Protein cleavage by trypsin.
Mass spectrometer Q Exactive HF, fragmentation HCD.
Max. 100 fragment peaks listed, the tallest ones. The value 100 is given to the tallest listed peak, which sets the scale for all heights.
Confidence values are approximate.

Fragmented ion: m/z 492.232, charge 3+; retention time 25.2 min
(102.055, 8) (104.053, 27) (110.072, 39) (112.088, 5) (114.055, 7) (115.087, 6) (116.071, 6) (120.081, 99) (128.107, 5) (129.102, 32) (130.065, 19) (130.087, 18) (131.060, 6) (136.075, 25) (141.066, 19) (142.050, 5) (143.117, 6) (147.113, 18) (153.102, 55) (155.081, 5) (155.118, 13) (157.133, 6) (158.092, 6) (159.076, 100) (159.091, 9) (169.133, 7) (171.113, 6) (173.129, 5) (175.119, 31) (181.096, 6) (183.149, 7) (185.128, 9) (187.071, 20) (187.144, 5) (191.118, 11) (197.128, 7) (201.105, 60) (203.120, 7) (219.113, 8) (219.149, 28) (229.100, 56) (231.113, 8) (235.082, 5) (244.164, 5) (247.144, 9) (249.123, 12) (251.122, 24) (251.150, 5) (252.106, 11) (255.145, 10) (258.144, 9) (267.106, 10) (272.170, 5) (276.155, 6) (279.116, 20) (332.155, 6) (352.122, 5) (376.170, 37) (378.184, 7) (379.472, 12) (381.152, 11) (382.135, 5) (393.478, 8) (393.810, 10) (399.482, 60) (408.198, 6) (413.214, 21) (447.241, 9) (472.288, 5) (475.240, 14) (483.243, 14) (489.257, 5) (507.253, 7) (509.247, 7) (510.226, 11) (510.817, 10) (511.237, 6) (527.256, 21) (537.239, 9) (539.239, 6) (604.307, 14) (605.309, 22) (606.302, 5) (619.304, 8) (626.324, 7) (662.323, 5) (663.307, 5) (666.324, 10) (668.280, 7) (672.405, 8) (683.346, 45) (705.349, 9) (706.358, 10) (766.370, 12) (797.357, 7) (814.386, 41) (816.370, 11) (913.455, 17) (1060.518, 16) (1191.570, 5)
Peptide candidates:
1) DAPMFVMGVNHEK	almost certain
Calculated mass: 1473.6745 Da
Matched intensity: 43%
Cleavages seen: 11 of 12
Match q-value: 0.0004
Measured neutral mass: 1473.674 Da
Order not shown by the fragments: D1-A2
Peak labels: 147.113 y1+, 276.155 y2+, 413.214 y3+, 527.256 y4+, 626.324 y5+, 683.346 y6+, 814.386 y7+, 913.455 y8+, 1060.518 y9+, 1191.570 y10+, 187.071 b2+, 129.102 y1-H2O+, 130.087 y1-NH3+, 258.144 y2-H2O+, 509.247 y4-H2O+, 510.226 y4-NH3+, 666.324 y6-NH3+, 797.357 y7-NH3+, 159.076 a2+, 376.170 int PMF, 378.184 int MFV, 381.152 int NHE, 408.198 int GVNH, 475.240 int PMFV, 102.055 immonium E, 104.053 immonium M, 110.072 immonium H, 120.081 immonium F